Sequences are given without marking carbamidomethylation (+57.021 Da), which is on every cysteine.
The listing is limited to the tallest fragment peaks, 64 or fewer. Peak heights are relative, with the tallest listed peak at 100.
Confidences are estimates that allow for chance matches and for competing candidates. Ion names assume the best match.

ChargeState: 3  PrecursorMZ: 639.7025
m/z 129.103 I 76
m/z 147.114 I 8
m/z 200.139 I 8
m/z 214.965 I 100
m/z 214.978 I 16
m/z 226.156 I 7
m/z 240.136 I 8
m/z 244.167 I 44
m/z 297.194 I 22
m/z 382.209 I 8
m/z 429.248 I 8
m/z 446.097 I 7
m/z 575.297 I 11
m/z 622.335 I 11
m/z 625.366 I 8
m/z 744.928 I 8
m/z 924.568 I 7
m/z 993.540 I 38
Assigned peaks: 147.114 is y1 +K, 244.167 is y2 +P, 625.366 is y7, 993.540 is y11, 744.928 is y16(2+), 429.248 is b5, 924.568 is b10, 129.103 is y1-H2O, 226.156 is y2-H2O, 297.194 is y3-H2O, 240.136 is internal AAP, 382.209 is internal PAAAA
Hits:
- KTGAAPAKAKPAEAPAAAAPK, 90%
Mods: none | Formula: C85H145N25O25 | Calculated monoisotopic mass: 1916.0843 Da | Error: +0.7 ppm | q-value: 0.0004 | Protein: Dihydrolipoyllysine-residue succinyltransferase component of 2-oxoglutarate dehydrogenase complex, mitochondrial (DLST, P36957) | Location: 145-165 | Organism: Homo sapiens | Precursor neutral mass: 1916.086 Da | Order not shown by the fragments: K1-A5, P6-K10, P11-A14, P15-A19

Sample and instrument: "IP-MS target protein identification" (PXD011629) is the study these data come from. Conditions of this sample: material: SDS-PAGE gel band of immunoprecipitate; treatment: immunoprecipitation with monoclonal antibody; extract: antibody pull-down, in-gel digest. Digestion: trypsin. Fragmentation = HCD.